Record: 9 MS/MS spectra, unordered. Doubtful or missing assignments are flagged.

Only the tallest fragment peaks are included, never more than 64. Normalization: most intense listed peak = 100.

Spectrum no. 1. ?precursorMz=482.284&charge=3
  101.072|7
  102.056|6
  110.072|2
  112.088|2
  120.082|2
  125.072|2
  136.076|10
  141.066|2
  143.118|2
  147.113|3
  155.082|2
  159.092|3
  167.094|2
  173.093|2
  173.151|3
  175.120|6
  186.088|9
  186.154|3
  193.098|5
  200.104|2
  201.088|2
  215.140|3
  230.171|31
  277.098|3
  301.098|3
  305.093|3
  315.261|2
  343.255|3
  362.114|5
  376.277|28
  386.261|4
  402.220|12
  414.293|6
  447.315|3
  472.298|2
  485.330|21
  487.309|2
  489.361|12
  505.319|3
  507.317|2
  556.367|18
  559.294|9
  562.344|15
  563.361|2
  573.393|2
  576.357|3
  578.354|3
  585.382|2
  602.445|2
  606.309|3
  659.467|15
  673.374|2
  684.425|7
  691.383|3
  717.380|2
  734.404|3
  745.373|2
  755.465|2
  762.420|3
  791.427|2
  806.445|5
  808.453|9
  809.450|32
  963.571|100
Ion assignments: -
Rank 1: unassigned

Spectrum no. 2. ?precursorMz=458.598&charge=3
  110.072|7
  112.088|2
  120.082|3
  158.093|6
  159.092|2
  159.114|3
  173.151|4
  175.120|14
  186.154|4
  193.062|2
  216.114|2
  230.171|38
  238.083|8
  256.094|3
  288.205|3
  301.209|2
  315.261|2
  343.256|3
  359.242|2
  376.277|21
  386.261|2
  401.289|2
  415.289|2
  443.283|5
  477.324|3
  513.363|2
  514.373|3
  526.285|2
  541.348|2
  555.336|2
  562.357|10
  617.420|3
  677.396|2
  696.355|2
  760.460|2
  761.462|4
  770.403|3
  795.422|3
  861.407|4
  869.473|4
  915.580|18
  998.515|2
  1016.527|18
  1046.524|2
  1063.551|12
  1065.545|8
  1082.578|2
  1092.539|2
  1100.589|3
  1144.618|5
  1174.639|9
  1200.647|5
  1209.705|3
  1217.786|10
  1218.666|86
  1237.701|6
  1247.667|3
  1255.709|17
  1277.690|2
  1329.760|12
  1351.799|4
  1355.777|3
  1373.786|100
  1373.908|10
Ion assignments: -
Rank 1: unknown

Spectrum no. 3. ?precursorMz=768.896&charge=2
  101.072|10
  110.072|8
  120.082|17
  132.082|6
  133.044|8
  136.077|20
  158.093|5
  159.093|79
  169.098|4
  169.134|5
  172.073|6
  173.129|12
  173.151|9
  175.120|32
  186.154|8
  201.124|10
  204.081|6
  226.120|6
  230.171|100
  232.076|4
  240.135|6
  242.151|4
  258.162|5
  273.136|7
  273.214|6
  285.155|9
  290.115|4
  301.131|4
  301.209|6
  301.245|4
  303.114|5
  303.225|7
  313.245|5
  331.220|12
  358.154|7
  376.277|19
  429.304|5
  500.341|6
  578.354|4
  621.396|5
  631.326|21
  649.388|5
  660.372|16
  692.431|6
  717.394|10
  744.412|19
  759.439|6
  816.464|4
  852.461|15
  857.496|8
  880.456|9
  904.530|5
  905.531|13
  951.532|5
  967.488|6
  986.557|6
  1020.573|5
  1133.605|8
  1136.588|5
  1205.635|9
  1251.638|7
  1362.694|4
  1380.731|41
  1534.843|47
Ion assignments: -
Rank 1: unassigned

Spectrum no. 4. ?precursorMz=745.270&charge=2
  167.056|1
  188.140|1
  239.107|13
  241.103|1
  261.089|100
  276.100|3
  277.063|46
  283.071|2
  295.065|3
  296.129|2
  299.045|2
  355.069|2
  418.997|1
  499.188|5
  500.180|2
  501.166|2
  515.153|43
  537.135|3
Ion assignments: -
Rank 1: no confident match

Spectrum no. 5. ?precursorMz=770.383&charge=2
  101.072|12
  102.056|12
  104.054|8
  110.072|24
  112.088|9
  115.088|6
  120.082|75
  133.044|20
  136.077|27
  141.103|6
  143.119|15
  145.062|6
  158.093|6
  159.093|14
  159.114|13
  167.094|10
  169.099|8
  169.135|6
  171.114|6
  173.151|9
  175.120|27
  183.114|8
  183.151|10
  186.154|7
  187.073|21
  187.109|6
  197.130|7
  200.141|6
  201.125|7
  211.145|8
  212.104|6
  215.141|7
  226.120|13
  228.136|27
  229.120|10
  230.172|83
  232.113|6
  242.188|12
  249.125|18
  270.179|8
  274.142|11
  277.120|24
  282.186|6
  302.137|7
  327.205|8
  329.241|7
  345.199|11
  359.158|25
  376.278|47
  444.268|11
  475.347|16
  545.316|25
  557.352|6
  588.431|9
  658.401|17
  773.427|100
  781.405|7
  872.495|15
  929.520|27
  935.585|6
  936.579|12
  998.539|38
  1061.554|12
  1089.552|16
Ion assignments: -
Rank 1: no confident match

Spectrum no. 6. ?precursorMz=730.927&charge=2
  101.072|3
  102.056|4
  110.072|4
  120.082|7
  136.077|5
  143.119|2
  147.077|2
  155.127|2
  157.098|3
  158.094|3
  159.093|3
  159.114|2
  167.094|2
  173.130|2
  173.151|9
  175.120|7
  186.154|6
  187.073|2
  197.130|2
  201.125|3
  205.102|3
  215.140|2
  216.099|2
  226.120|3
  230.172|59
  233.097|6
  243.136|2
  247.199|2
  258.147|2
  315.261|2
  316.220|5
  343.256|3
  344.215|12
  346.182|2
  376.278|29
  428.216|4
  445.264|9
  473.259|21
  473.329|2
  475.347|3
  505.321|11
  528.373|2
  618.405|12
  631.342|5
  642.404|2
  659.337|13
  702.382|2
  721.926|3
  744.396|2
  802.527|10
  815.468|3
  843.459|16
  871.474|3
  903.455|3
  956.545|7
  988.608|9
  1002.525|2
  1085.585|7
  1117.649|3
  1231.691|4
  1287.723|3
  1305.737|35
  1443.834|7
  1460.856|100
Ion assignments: -
Rank 1: not identified

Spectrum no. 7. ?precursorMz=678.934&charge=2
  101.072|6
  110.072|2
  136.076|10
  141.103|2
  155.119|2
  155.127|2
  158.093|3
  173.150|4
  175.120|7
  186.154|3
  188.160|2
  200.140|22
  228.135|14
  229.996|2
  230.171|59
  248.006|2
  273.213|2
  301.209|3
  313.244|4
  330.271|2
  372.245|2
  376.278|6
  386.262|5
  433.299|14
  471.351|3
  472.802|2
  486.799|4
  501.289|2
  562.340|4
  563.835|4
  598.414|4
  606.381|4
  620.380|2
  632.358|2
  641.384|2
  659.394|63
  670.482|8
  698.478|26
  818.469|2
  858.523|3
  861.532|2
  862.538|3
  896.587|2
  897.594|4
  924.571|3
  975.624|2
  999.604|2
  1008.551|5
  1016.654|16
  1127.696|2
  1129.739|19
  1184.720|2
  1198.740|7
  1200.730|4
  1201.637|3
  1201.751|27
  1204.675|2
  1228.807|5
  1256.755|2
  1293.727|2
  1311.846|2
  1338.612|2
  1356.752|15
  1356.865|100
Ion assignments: -
Rank 1: no reliable match

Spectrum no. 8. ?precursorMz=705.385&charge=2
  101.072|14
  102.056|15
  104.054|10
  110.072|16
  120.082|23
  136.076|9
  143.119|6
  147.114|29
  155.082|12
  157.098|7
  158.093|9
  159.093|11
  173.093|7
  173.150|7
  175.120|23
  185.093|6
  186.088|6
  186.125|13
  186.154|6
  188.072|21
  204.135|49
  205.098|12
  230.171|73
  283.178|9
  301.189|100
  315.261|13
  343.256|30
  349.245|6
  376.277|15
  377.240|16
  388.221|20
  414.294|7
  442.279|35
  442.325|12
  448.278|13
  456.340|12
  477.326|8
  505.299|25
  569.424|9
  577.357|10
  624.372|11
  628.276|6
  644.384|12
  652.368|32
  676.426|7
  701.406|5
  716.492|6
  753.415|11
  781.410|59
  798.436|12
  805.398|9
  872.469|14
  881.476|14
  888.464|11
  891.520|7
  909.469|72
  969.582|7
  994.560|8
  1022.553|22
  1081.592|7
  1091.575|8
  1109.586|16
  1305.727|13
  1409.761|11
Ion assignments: -
Rank 1: unassigned

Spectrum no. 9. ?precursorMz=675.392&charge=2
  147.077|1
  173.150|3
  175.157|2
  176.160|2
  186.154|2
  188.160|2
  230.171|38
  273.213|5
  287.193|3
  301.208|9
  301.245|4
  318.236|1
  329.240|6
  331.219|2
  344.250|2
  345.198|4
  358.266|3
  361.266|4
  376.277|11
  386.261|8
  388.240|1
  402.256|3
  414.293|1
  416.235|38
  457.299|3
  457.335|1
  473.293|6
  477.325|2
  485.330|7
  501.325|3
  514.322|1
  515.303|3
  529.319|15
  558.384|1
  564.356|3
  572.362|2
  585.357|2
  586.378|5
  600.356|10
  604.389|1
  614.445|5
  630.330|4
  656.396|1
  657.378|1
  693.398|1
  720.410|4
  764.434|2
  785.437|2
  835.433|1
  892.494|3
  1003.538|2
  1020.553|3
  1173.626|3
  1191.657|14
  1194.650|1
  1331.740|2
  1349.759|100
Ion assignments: -
Rank 1: not identified

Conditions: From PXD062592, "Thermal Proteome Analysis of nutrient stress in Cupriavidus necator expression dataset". The sample was prepared from Cupriavidus necator H16. The enzyme used for digestion was trypsin. Instrument for these spectra: Q Exactive. Peaks come from MaxQuant's processed lists, in which most multiply charged fragments are given as 1+.